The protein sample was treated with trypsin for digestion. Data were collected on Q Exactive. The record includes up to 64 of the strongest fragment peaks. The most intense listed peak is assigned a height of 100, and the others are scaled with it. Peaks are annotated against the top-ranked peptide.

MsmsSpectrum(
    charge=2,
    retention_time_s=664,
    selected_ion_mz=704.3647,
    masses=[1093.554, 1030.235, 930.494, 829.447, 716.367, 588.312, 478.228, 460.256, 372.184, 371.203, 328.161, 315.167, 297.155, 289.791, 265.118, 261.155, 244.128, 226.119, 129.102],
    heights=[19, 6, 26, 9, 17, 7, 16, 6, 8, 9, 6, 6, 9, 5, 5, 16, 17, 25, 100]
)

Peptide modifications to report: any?
Modifications to report: none.

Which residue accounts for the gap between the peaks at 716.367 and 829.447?
Spacing 113.080 -> leucine or isoleucine (L/I), residue mass 113.084.

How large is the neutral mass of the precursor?
1406.715 Da, where the mass equals 2 times (m/z − 1.00728).

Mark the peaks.
261.155 -> y2+ +NK | 460.256 -> y4+ +AQ | 588.312 -> y5+ +Q | 716.367 -> y6+ +Q | 829.447 -> y7+ +L | 930.494 -> y8+ +T | 1093.554 -> y9+ +Y | 315.167 -> b3+ +ADK | 478.228 -> b4+ +Y | 129.102 -> y1-H2O+ | 244.128 -> y2-NH3+ | 371.203 -> y3-H2O+ | 372.184 -> y3-NH3+ | 297.155 -> b3-H2O+ | 265.118 -> internal YT | 328.161 -> internal QQA

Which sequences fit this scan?
ADKYTLQQAQNK
Certainty: 0.99
Other contenders: n/a

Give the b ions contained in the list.
b3 and b4.

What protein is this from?
Class I hydrophobin B (rodB, E9QT94, Aspergillus fumigatus), residues 30 to 41.

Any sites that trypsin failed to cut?
It contains 1, located after K3.

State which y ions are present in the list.
y2, y4, y5, y6, y7, y8 and y9.